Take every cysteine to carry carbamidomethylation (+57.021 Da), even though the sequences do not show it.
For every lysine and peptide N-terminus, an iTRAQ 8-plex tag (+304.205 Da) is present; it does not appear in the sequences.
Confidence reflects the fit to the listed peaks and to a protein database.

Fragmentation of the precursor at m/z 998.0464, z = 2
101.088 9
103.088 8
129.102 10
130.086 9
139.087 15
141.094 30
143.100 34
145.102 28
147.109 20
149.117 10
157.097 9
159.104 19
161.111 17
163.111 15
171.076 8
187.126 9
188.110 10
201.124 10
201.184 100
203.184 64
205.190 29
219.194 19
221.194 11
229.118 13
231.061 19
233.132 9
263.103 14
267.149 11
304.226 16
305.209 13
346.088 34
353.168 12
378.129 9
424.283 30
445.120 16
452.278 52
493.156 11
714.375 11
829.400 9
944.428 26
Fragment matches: 452.28 (b1), 714.38 (b3), 829.40 (b4), 944.43 (b5), 424.28 (a1), 305.21 (tag ion)
Hits:
#1 FFDDDLLVSTSK, 90%
Modifications: only the fixed ones
Elemental formula: C77[13C]14H143N19[15N]2O28
Precursor error: -2.0 ppm
Matched intensity: 18%
Bond coverage: 4 of 11
Source protein: Retinal rod rhodopsin-sensitive cGMP 3',5'-cyclic phosphodiesterase subunit delta (Pde6d, A6JWI9)
Position in protein: 133-144
Observed mass: 1994.078 Da
Residues the ladder does not order: F2-D3, L6-K12

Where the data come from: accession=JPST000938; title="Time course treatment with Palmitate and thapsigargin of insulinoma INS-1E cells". The sample derives from Rattus rattus. The sample: material: INS-1E insulinoma cells; strain: INS-1E. Cleavage enzyme: trypsin. How were the spectra acquired? On LTQ Orbitrap Velos, using HCD.